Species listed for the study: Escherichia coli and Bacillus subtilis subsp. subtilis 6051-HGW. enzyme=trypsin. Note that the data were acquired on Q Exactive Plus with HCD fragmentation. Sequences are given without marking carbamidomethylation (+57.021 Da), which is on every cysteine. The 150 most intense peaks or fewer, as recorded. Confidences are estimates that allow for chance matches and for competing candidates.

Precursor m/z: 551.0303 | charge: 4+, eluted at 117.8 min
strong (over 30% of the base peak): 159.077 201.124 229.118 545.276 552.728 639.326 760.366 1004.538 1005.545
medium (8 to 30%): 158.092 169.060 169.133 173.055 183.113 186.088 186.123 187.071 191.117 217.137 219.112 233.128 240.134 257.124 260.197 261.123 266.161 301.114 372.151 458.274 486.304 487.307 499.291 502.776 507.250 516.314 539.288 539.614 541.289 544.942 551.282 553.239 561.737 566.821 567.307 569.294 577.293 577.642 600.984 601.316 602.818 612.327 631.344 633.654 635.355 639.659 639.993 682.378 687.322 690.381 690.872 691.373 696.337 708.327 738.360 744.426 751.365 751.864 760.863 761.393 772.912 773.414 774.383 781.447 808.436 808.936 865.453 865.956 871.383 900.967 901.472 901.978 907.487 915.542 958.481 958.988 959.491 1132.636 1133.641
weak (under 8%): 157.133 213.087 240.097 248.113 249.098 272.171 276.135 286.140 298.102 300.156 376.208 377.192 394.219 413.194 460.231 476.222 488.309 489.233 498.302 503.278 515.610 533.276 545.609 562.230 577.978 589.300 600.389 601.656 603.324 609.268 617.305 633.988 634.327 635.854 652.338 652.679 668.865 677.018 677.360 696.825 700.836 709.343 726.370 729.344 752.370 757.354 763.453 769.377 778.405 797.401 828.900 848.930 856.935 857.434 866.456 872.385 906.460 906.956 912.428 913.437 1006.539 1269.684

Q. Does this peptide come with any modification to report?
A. No, nothing to report.

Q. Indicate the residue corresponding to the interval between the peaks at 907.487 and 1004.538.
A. It works out to 97.051, which fits proline (P) (residue mass 97.053).

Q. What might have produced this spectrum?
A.
1. GDIDANAFQHKPYLDQQLK | 99%

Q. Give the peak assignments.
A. b2 173.055 | internal-ANA 257.124 | y2 260.197 | b3 286.140 | internal-IDA 300.156 | internal-DAN 301.114 | internal-DQQ 372.151 | internal-QHK 394.219 | internal-FQH 413.194 | internal-PYLD 489.233 | y4-H2O 498.302 | y4-NH3 499.291 | y8²⁺ 502.776 | y8²⁺ isotope 503.278 | y12³⁺ 515.610 | y4 516.314 | y13³⁺ 539.288 | internal-FQHK 541.289 | y9²⁺ 566.821 | y15³⁺ 600.984 | y15³⁺ isotope 601.316 | y15³⁺ 2nd isotope 601.656 | y5 631.344 | y10²⁺ 635.355 | y10²⁺ isotope 635.854 | y16³⁺ 639.326 | y16³⁺ isotope 639.659 | y16³⁺ 2nd isotope 639.993 | y17³⁺ 677.018 | y11-H2O²⁺ 690.381 | y11-NH3²⁺ 690.872 | y11-NH3²⁺ isotope 691.373 | b13²⁺ 729.344 | y6 744.426 | y12²⁺ 772.912 | y12²⁺ isotope 773.414 | y13²⁺ 808.436 | y13²⁺ isotope 808.936 | y14-NH3²⁺ 856.935 | y14-NH3²⁺ isotope 857.434 | y14²⁺ 865.453 | y14²⁺ isotope 865.956 | y14²⁺ 2nd isotope 866.456 | y15²⁺ 900.967 | y15²⁺ isotope 901.472 | y15²⁺ 2nd isotope 901.978 | y7 907.487 | y16²⁺ 958.481 | y16²⁺ isotope 958.988 | y16²⁺ 2nd isotope 959.491 | y8 1004.538 | y8 isotope 1005.545 | y9 1132.636 | y9 isotope 1133.641 | y10 1269.684

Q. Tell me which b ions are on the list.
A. b2, b3 and b13.

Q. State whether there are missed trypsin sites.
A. It has none.